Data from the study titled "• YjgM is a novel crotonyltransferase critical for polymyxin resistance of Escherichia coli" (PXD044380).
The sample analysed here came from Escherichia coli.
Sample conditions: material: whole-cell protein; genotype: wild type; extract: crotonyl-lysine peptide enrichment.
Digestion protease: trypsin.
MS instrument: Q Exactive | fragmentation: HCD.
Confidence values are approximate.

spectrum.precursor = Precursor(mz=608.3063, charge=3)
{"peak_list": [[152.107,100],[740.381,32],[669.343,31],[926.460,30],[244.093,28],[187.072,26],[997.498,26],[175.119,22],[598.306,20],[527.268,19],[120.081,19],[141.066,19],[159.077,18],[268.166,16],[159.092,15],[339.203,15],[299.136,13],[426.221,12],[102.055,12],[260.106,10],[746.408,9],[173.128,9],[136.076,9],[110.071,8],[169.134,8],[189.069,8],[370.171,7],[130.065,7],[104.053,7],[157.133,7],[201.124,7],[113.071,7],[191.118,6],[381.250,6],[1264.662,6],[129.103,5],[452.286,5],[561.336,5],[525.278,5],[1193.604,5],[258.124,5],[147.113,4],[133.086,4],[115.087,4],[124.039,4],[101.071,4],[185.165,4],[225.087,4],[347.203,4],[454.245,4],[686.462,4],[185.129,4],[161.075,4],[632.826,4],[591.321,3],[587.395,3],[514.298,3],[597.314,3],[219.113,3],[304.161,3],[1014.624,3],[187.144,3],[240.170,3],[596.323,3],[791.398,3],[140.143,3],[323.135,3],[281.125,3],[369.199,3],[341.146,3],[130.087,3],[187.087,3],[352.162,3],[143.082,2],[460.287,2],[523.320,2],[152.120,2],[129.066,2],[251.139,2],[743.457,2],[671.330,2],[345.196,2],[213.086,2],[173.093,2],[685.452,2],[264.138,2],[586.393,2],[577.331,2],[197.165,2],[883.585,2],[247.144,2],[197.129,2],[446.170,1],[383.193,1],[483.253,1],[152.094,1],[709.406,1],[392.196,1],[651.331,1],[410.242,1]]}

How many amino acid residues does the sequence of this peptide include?
Residue count: 18.

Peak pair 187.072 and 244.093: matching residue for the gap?
The spacing comes out at 57.021. That corresponds to glycine (G), residue mass 57.021.

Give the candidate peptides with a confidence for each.
- GEGMAIAK[+68.0262]AWAAATGGHR (secure, 99%)

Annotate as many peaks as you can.
Imm-E at 102.06; Imm-M at 104.05; Imm-H at 110.07; internal AA-CO at 115.09; internal AA at 143.08; internal AI-CO at 157.13; a2+ at 159.08; Imm-W at 159.09; internal GM-CO at 161.08; internal AT at 173.09; y1+ at 175.12; internal AI at 185.13; b2+ at 187.07; internal GM at 189.07; internal AK[+68.0262]-CO at 240.17; b3+ at 244.09; internal AW at 258.12; internal GMA at 260.11; y5++ at 264.14; internal AK[+68.0262] at 268.17; internal AK[+68.0262]A at 339.20; y3+ at 369.20; internal IAK[+68.0262] at 381.25; y4+ at 426.22; b5+ at 446.17; internal AIAK[+68.0262] at 452.29; internal K[+68.0262]AW at 454.25; internal AK[+68.0262]AW at 525.28; y5+ at 527.27; y11++ at 597.31; y6+ at 598.31; y12++ at 632.83; y7-H2O+ at 651.33; y7+ at 669.34; y8+ at 740.38; y9+ at 926.46; y10+ at 997.50; y12+ at 1264.66

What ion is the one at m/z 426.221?
You are looking at y4+ at m/z 426.221, which corresponds to the last 4 residues (GGHR), charge 1+.